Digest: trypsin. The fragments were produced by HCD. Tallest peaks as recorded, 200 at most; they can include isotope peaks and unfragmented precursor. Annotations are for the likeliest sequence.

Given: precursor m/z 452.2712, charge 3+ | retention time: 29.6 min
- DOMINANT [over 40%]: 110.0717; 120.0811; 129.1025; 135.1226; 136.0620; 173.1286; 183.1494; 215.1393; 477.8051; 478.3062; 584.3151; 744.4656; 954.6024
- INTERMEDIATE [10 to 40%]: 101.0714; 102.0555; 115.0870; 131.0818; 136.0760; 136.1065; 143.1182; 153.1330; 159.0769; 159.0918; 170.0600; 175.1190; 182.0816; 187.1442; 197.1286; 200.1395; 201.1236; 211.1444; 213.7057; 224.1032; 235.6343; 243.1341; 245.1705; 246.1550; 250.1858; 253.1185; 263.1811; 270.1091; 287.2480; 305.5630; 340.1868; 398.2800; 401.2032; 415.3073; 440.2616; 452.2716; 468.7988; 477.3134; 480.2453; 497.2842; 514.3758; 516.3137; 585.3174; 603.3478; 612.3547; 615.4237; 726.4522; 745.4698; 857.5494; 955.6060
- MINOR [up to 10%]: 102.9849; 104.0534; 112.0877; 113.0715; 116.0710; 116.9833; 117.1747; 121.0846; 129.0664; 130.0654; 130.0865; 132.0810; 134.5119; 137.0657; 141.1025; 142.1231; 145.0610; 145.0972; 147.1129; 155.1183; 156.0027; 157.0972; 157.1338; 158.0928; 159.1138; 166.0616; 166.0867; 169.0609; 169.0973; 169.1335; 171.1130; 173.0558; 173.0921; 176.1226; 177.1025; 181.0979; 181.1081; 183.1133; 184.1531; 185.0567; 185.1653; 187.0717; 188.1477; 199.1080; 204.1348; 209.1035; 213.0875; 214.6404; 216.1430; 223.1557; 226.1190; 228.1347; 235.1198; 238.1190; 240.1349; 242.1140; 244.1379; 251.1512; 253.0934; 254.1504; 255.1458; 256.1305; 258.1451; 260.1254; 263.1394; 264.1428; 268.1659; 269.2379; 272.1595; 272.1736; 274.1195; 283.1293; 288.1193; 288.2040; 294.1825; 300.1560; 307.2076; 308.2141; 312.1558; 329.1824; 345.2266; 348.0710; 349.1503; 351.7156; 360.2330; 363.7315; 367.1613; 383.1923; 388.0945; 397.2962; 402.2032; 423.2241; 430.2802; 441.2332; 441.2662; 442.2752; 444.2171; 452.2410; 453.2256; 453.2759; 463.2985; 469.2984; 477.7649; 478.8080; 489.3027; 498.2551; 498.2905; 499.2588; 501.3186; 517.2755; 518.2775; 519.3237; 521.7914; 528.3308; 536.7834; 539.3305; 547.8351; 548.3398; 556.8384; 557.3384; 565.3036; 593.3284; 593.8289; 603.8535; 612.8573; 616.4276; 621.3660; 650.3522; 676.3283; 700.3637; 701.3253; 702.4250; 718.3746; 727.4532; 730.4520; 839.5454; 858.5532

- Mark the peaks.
  101.0714,Imm-Q
102.0555,Imm-E
135.1226,y1-H2O
136.1065,y1-NH3
153.1330,y1
215.1393,a2
216.1430,a2 M+1
238.1190,int(GTP-H2O)
243.1341,b2
244.1379,b2 M+1
256.1305,int(GTP)
269.2379,y2-H2O
270.1091,int(EGT-H2O)
272.1595,a3
287.2480,y2
288.1193,int(EGT)
300.1560,b3
329.1824,int(TVQ)
340.1868,int(PLE)
363.7315,y6-H2O++
383.1923,b4-H2O
397.2962,y3-H2O
398.2800,y3-NH3
401.2032,b4
402.2032,b4 M+1
415.3073,y3
441.2332,int(TPLE)
452.2716,prec+++
463.2985,int(TVQK[+6.0201])
468.7988,y8-H2O++
469.2984,y8-H2O++ M+1
477.8051,y8++
478.3062,y8++ M+1
478.8080,y8++ M+2
480.2453,b5-H2O
498.2551,b5
499.2588,b5 M+1
514.3758,y4
519.3237,y9-H2O++
528.3308,y9++
547.8351,y10-H2O++
548.3398,y10-H2O++ M+1
556.8384,y10++
557.3384,y10++ M+1
593.3284,b6-H2O
612.3547,y11-H2O++
612.8573,y11-H2O++ M+1
615.4237,y5
616.4276,y5 M+1
621.3660,y11++
726.4522,y6-H2O
727.4532,y6-H2O M+1
744.4656,y6
745.4698,y6 M+1
839.5454,y7-H2O
857.5494,y7
858.5532,y7 M+1
954.6024,y8
955.6060,y8 M+1

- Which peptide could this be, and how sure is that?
  IEGTPLETVQK[+6.0201]K[+6.0201]
Certainty: high

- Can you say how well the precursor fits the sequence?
  Theory gives m/z 452.2708; the error is then +0.8 ppm.